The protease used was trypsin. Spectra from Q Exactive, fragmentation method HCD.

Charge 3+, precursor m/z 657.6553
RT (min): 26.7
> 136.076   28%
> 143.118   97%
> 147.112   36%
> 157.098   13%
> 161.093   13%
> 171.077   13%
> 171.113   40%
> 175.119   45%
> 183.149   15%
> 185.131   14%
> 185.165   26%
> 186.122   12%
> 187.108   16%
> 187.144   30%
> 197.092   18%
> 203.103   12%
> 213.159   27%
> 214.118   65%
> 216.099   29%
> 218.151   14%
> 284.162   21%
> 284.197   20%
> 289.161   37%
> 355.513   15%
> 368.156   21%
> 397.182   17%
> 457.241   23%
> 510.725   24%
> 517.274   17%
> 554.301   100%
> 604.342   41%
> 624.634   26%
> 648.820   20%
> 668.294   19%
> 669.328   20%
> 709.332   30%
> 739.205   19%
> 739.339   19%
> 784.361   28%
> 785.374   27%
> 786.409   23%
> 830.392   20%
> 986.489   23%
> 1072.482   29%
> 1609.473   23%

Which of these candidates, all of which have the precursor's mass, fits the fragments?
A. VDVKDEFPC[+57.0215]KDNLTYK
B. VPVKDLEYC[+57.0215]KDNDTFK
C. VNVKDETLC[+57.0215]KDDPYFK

Final answer: C, VNVKDETLC[+57.0215]KDDPYFK. Matched b and y ions by option: 1 for A, 2 for B and 9 for C.

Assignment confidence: 0.99
Annotated peaks: 147.11 [y1] | 457.24 [y3] | 554.30 [y4] | 669.33 [y5] | 784.36 [y6] | 1072.48 [y8] | 624.63 [y15^3] | 214.12 [b2] | 786.41 [b7] | 709.33 [b12^2] | 197.09 [b2-NH3] | 830.39 [b14-H2O^2] | 186.12 [a2] | 136.08 [imm(Y)]